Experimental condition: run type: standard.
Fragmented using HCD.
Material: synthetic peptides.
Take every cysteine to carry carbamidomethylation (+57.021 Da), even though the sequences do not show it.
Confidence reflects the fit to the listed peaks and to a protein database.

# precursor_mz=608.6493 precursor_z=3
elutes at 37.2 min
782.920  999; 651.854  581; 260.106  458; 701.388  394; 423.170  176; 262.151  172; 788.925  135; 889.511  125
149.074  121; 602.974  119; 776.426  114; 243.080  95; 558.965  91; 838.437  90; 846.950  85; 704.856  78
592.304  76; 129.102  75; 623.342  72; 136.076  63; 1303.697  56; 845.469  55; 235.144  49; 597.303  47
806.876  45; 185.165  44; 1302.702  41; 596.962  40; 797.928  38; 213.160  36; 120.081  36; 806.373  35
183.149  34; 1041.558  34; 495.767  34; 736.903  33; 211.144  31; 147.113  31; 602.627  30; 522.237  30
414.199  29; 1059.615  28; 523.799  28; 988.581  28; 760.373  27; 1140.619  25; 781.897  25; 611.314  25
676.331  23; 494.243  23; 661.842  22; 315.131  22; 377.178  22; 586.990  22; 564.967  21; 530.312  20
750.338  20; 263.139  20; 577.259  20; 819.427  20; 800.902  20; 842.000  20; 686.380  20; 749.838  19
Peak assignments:
ion	m/z
immonium Y	136.076
internal-VI-CO	185.165
internal-VI	213.160
internal-YV-CO	235.144
b_2-NH3	243.080
b_2	260.106
y_2	262.151
internal-YV	263.139
internal-GGEA	315.131
y_3	377.178
b_3	423.170
a_4	494.243
b_4	522.237
y_10++	530.312
y_16+++	564.967
y_5	592.304
precursor-NH3+++	602.974
y_12++	623.342
y_13++	651.854
y_14++	701.388
y_7	776.426
b_15++	781.897
y_15++	782.920
y_16-NH3++	838.437
y_16++	846.950
y_8	889.511
y_9	988.581
y_10	1059.615
y_13	1302.702
y_13 isotope	1303.697
Leading candidate: MQYVGGEAVIALSKDSR (confidence 99%)
Monoisotopic mass: 1822.9247 Da; Explained intensity: 75%; Observed mass: 1822.926 Da